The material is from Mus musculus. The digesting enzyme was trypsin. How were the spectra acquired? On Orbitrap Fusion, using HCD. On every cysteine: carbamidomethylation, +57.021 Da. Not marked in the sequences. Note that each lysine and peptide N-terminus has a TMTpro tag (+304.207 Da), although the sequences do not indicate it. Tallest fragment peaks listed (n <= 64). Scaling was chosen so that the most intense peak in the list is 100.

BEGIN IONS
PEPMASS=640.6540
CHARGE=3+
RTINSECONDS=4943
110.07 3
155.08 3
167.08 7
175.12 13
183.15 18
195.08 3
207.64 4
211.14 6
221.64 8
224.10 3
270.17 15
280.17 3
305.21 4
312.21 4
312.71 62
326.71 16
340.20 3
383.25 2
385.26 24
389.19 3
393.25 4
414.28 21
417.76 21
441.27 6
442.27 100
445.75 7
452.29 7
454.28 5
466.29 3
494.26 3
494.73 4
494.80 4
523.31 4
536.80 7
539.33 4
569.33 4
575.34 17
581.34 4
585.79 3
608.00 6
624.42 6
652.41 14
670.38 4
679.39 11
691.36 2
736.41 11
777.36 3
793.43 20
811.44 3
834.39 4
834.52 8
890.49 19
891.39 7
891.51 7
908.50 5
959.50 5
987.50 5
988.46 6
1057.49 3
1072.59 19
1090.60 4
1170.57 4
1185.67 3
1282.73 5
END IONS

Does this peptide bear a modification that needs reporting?
Yes, it carries phosphorylation on S5 and phosphorylation on S11.

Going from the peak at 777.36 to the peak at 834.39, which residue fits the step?
The observed gap, 57.03, agrees with the residue mass of glycine (G), 57.02.

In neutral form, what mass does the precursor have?
The neutral mass is 1918.940 Da, from (m/z − 1.00728) × 3.

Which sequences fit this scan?
HPLLS[Phospho]PGGPQS[Phospho]PLR
Match probability: 99%
Alternatives: none close

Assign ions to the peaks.
110.07 H immonium
155.08 int PG
175.12 y1
183.15 int PL-28
211.14 int PL
221.64 b1^2+
270.17 b2^2+
305.21 cleaved tag
326.71 b3^2+
340.20 y6-98^2+
383.25 b4^2+
385.26 y3
389.19 y6^2+
414.28 a1
417.76 b5-98^2+
442.27 b1
445.75 y9-98^2+
454.28 y4-98
466.29 b6-98^2+
494.73 y9^2+
494.80 b7-98^2+
523.31 b8-98^2+
539.33 b2
585.79 y11-98^2+
608.00 parent-98^3+
624.42 a3
652.41 b3
679.39 y6-98
736.41 y7-98
777.36 y6
793.43 y8-98
834.39 y7
834.52 b5-98
890.49 y9-98
988.46 y9
1057.49 y10-98
1170.57 y11-98